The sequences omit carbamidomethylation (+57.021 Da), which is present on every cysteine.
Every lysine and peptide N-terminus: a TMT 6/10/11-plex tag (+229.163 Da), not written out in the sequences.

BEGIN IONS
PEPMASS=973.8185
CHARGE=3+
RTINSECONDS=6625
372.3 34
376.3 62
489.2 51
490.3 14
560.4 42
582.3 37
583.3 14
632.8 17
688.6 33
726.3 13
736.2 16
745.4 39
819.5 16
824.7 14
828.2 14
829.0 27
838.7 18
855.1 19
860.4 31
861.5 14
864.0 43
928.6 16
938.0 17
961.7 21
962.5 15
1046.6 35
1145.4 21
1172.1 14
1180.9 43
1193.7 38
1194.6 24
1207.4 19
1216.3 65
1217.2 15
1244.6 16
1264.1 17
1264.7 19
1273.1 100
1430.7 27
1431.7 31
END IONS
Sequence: AAPLGSSSNDDGEGPAAFADGDGAALK (99%)
Theoretical neutral mass: 2918.4300 Da
Precursor mass error: +1.3 ppm
Explained intensity: 73%
Backbone bonds with an ion: 14 of 26
Stretches of unproven order: A1-A2, P3-L4, G5-S6, S7-D11, G12-E13, G14-A16, A19-D20, G21-D22
Peak labels:
372.3: b(2)
376.3: y(1)
489.2: y(2)
490.3: y(2) iso1
560.4: y(3)
582.3: b(4)
583.3: b(4) iso1
632.8: y(11)++
688.6: y(5)
726.3: b(6)
745.4: y(14)++
819.5: b(16)-H2O++
838.7: y(16)++
855.1: b(17)-H2O++
860.4: y(7)
861.5: y(7) iso1
864.0: b(17)++
928.6: b(18)-H2O++
1046.6: y(9)
1145.4: b(23)++
1180.9: b(24)++
1193.7: y(10)
1194.6: y(10) iso1
1216.3: b(25)++
1244.6: b(11)
1264.1: b(26)-H2O++ or b(26)-NH3++
1264.7: y(11)
1430.7: b(13)

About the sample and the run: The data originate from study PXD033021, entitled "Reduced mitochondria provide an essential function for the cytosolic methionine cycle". Sample organism: Paratrimastix pyriformis. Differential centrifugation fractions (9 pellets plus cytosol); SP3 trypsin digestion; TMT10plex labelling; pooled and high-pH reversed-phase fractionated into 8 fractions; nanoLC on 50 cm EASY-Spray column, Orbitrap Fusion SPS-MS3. Recorded for this sample: material: cells; tmt channels: differential centrifugation subcellular fractions (LOPIT). Digestion: trypsin. The peptide ions were fragmented by CID; the mass spectrometer was Orbitrap Fusion. Fragments were measured at unit resolution, so match them within 0.5 m/z.